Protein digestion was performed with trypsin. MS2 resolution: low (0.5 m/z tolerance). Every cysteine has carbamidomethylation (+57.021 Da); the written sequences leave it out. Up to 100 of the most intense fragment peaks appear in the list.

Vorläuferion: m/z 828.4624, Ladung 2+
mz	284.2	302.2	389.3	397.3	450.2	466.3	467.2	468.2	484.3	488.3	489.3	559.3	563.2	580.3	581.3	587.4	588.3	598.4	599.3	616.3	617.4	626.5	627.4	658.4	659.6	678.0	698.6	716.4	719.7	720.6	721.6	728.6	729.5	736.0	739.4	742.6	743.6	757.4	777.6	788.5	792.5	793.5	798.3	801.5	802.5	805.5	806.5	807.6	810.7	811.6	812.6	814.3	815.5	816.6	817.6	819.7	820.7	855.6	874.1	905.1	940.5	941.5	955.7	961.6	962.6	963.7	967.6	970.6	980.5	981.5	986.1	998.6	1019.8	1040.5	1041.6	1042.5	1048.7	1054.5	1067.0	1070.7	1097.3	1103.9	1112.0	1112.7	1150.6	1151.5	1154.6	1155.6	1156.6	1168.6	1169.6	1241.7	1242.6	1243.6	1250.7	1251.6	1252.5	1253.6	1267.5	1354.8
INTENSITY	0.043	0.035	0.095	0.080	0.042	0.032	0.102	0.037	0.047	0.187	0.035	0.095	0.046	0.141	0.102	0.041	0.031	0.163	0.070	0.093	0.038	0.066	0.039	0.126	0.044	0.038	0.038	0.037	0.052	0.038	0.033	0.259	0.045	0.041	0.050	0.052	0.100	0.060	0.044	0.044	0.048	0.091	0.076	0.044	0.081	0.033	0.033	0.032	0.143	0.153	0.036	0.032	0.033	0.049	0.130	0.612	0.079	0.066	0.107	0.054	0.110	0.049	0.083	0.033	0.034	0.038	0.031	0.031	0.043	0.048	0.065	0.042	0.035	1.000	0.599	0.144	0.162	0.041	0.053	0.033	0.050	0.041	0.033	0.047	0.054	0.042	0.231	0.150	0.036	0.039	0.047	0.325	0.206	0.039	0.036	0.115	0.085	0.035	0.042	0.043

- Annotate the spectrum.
  y3 +LEK	389.3
y4 +V	488.3
y5 +V	587.4
y6 +A	658.4
y10	1040.5
y11 +N	1154.6
y12 +S	1241.7
y13 +I	1354.8
y14²⁺ +T	728.6
b3 +SLT	302.2
b6 +ISN	616.3
b10	998.6
b12 +AV	1168.6
b3-H2O	284.2
b4-H2O	397.3
b5-H2O	484.3
b6-H2O	598.4
b10-H2O	980.5
b10-NH3	981.5
b12-H2O	1150.6
b13-NH3	1250.7
prec-H2O²⁺	819.7
y4 13C	489.3
b6 13C	617.4
y6 13C	659.6
y10 13C	1041.6
y11 13C	1155.6
y12 13C	1242.6

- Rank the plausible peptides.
  SLTISNPDAVAVVLEK
Match confidence: 0.99
Could also be: -

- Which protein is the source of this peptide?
  Poly [ADP-ribose] polymerase 14 (CGI_10007265, K1P8A1), residues 739 to 754 (other genes whose proteins hold it: 1).

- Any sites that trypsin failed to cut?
  No.

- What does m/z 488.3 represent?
  The peak at m/z 488.3 comes from y4, that is, the last 4 residues (VLEK), charge 1+.